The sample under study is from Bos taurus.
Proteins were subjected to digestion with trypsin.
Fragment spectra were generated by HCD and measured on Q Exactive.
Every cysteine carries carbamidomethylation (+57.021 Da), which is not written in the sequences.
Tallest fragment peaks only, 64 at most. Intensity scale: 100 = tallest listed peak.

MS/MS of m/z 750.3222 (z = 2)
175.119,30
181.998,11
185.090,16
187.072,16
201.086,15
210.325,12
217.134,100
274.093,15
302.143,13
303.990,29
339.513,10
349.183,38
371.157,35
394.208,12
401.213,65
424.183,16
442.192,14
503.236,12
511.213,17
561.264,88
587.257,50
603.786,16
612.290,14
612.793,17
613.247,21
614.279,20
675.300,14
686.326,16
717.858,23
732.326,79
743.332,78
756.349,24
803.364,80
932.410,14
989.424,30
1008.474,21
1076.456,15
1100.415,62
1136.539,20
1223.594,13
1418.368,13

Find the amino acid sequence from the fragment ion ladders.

With a charge of 2+, the precursor at m/z 750.3222 amounts to 1498.630 Da as a neutral molecule.

y series, read from the C-terminus, starting from water plus a proton (19.018):
y1 175.119: +156.101 = R
y3 349.183: +174.064 = possibly S + S
y5 561.264: +212.081 = maybe D + P; order not shown
y6 675.300: +114.036 = N
y7 732.326: +57.026 = G
y8 803.364: +71.038 = A
y9 932.410: +129.046 = E
y10 989.424: +57.014 = G
y11 1076.456: +87.032 = S
Taking the last y ion from MH+ leaves 423.18 = an unread stretch

b series (read from the N-terminus; start 1.007, a proton):
b? 424.183: +423.176 = an unread stretch
b? 511.213: +87.030 = S

That gives [423.176 Da]SGEAGN[212.081 Da][174.064 Da]R; these steps do not settle the rest.

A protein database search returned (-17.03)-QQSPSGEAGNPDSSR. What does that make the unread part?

(-17.03)-QQSP weighs 423.175, for the gap of 423.176.
PD weighs 212.080, for the gap of 212.081.
SS weighs 174.064, for the gap of 174.064.
The peptide's calculated mass is 1498.628 Da.

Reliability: firm, 99%
Peak labels: 175.12 is y1 | 349.18 is y3 | 371.16 is internal-PSGE | 424.18 is b4 | 442.19 is internal-PSGEA | 511.21 is b5 | 561.26 is y5 | 587.26 is y12^2 | 675.30 is y6 | 732.33 is y7 | 803.36 is y8 | 932.41 is y9 | 989.42 is y10 | 1076.46 is y11